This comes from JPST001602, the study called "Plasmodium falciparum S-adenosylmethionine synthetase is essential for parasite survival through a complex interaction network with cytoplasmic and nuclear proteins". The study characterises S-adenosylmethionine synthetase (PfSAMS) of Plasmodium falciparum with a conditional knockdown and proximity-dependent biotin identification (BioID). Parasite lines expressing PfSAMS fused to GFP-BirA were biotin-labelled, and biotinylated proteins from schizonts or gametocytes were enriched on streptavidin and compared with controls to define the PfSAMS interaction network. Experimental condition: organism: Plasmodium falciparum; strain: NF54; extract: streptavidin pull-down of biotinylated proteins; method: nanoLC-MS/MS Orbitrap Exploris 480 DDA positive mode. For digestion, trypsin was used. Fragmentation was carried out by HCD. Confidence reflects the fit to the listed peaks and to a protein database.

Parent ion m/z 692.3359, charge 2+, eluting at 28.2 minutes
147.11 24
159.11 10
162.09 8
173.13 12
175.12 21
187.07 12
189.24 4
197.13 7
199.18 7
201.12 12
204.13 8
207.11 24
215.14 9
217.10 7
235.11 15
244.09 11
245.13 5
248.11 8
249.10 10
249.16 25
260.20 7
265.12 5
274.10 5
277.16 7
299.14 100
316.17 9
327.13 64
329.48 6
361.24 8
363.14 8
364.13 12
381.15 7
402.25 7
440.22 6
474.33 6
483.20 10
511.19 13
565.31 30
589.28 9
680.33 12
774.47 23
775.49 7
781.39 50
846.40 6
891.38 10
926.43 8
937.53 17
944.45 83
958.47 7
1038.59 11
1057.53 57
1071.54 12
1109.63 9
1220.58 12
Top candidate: YYIYTDYAGVR (confidence 99%)
Modifications: none
Chemical formula: C66H90N14O19
Share of listed intensity explained: 58%
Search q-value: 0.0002
Neutral mass: 1382.657 Da
Order not shown by the fragments: A8-V10
Annotation:
y1: 175.12
YA-CO internal: 207.11
YA internal: 235.11
YI-CO internal: 249.16
YI internal: 277.16
a2: 299.14
b2: 327.13
y4: 402.25
b3: 440.22
y5: 565.31
y6: 680.33
y7: 781.39
y8-H2O: 926.43
y8: 944.45
y9: 1057.53
Probable second peptide in the scan: IAYHSDTGLLIAAC(cam)PSEEK/3 at m/z 692.34, with y1 147.11, y5 589.28, y8 891.38, b9 958.47, b10 1071.54